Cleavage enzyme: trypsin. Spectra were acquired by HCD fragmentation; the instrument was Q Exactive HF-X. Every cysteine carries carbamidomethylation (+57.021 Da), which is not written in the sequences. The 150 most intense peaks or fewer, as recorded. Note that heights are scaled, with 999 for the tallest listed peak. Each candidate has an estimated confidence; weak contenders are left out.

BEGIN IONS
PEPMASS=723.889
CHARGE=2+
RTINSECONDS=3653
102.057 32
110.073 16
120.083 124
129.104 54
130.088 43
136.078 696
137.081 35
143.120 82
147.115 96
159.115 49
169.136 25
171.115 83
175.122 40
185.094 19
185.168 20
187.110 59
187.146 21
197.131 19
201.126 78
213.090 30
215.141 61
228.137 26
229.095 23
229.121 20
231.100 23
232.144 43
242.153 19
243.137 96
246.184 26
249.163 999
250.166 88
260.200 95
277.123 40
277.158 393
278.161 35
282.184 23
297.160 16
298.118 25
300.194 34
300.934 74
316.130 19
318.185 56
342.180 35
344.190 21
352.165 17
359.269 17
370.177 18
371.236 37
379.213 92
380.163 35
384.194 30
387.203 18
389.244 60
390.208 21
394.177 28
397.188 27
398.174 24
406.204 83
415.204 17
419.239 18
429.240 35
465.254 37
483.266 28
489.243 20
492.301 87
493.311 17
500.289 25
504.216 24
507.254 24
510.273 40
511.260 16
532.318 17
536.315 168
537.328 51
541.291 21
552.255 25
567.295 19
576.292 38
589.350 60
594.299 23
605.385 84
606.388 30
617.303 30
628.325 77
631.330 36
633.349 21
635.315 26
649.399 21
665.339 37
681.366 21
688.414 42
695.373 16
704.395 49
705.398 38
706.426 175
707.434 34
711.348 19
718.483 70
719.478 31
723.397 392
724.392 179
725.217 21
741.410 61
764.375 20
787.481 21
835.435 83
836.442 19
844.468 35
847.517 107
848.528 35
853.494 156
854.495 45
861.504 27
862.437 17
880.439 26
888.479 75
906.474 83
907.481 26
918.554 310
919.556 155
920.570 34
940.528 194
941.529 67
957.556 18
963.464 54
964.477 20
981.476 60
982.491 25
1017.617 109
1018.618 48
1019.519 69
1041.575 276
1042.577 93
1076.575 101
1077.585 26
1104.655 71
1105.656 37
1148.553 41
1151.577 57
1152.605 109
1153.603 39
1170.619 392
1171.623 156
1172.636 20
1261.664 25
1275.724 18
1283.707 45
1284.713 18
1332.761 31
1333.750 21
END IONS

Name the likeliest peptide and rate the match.
YLETSFGIFELK 99%

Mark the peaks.
ion	m/z
E immonium	102.057
F immonium	120.083
y1-H2O	129.104
y1-NH3	130.088
Y immonium	136.078
Y immonium M+1	137.081
y1	147.115
internal-ET-H2O	213.090
internal-LE-CO	215.141
internal-ET	231.100
internal-LE	243.137
a2	249.163
a2 M+1	250.166
y2	260.200
internal-FE	277.123
b2	277.158
b2 M+1	278.161
internal-FGI	318.185
y3-H2O	371.236
y3	389.244
internal-IFE	390.208
b3	406.204
internal-FGIF	465.254
b4-H2O	489.243
b4	507.254
y4	536.315
y11-H2O 2+	633.349
y5	649.399
y6-H2O	688.414
y6	706.426
y6 M+1	707.434
y7	853.494
y7 M+1	854.495
y8	940.528
y8 M+1	941.529
y9	1041.575
y9 M+1	1042.577
y10-H2O	1152.605
y10-H2O M+1	1153.603
y10	1170.619
y10 M+1	1171.623
y10 M+2	1172.636
y11	1283.707
y11 M+1	1284.713
Looks chimeric with: IGGNSVAEIIIFGR/2 at m/z 723.42, with b2 171.115, y1 175.122, b3 228.137, y2 232.144, b4 342.180, y3 379.213, y4 492.301, y5 605.385, y7 847.517, y8 918.554, y9 1017.617, y10 1104.655, y12 1275.724